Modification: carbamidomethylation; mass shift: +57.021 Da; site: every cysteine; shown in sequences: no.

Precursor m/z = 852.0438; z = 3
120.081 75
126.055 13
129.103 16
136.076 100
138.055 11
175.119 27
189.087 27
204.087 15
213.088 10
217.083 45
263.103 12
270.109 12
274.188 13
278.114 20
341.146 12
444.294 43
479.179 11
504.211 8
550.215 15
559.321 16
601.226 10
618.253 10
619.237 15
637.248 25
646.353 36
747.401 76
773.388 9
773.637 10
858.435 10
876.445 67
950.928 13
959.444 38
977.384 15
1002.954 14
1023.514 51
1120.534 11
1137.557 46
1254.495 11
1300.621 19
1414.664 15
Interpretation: SEFDASPDGAYNYNFETSN(deam)GIVR
Reliability: 99%
Alternative assignments: -
PTMs: deamidation on N19 | Monoisotopic mass: 2553.0932 Da | Error: +6.4 ppm | Intensity explained: 92% | Bonds covered: 16 of 22 | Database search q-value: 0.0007 | Precursor neutral mass: 2553.110 Da | Residues the ladder does not order: S1-E2, F3-D4, P7-A10, G20-I21
Fragment matches: 175.119: y1 | 274.188: y2 | 444.294: y4 | 559.321: y5 | 646.353: y6 | 747.401: y7 | 876.445: y8 | 1023.514: y9 | 1137.557: y10 | 1300.621: y11 | 1414.664: y12 | 959.444: y17++ | 1002.954: y18++ | 217.083: b2 | 479.179: b4 | 550.215: b5 | 637.248: b6 | 977.384: b10 | 1254.495: b12 | 858.435: y8-H2O | 1120.534: y10-NH3 | 950.928: y17-NH3++ | 619.237: b6-H2O | 189.087: a2 | 213.088: int(PD) | 263.103: int(FD) | 270.109: int(PDG) | 278.114: int(YN) | 341.146: int(PDGA) | 504.211: int(PDGAY) | 618.253: int(PDGAYN) | 120.081: immonium F | 136.076: immonium Y

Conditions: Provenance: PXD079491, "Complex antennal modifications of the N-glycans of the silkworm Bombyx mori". The sample is from Bombyx mori. Recorded for this sample: extract: HILIC glycopeptide enrichment, trypsin in-solution digest. Enzyme used for proteolysis: trypsin. Which instrument and fragmentation? Q Exactive HF and HCD.